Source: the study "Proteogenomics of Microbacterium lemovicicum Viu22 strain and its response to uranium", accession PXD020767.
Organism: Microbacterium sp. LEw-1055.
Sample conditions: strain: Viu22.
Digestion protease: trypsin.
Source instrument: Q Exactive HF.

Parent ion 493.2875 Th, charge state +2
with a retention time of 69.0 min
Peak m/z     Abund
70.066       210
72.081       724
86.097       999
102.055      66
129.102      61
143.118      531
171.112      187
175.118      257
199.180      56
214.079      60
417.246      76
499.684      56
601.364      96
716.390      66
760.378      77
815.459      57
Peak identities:
86.097 Imm-L/I
72.081 Imm-V
143.118 a2
175.118 y1
171.112 b2
601.364 y5
417.246 y3
102.055 Imm-E
716.390 y6
815.459 y7
Proposed sequence: AVVDALLER, 0.99
Modified residues: none; Theoretical neutral mass: 984.5604 Da; Error: +0.1 ppm; Bonds covered: 5 of 8; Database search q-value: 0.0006; Observed mass: 984.560 Da; Stretches of unproven order: A1-V2, A5-L6, L7-E8